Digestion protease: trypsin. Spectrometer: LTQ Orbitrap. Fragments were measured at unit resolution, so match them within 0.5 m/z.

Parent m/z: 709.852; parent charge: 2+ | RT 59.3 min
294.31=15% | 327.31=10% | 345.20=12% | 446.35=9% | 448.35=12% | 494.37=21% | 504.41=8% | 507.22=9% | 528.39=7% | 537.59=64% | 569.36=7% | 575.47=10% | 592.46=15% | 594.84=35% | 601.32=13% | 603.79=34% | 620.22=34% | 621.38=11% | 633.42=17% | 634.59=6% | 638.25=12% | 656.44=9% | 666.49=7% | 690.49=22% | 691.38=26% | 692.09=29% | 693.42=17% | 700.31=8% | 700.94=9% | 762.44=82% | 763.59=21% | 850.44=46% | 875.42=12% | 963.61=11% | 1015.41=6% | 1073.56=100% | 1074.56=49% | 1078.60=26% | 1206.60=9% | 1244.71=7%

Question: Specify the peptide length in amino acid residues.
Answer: Peptide length = 12 residues.

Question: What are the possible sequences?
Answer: {"LVQDLC[+57.0215]DETGIR": "almost certain"}

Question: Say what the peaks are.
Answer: y3-H2O 327.31, y3 345.20, y4 446.35, b5 569.36, y5 575.47, y10-H2O++ 594.84, y10++ 603.79, y6 690.49, parent-H2O++ 700.94, y7 850.44, y8 963.61, y9 1078.60, y10 1206.60, b11 1244.71

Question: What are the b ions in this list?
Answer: b5 and b11.

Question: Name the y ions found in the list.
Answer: y3, y4, y5, y6, y7, y8, y9 and y10.

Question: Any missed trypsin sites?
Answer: None.